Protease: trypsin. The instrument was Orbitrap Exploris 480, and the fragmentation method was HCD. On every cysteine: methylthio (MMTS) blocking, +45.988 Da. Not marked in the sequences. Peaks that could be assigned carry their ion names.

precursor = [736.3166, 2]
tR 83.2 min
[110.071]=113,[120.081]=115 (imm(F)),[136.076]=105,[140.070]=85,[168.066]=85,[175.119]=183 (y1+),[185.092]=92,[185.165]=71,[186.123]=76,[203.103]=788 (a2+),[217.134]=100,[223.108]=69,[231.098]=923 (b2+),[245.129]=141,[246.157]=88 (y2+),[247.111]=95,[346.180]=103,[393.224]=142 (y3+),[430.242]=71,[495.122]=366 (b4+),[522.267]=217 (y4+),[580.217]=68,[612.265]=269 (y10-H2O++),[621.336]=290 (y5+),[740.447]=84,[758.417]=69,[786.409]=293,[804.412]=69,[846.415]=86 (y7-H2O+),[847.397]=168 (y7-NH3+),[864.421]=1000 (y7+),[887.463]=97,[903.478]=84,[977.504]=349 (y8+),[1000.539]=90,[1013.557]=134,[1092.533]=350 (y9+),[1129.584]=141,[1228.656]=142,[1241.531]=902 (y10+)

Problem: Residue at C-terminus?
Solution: Arginine, written R.

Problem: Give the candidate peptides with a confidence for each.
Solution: TECDIQDVEFAR (confident)

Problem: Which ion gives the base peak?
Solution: The ion observed at m/z 864.421 is y7+. It represents the last 7 residues (QDVEFAR), charge 1+.

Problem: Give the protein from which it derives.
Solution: Coronin-7 (Coro7, O35828), residues 785 to 796.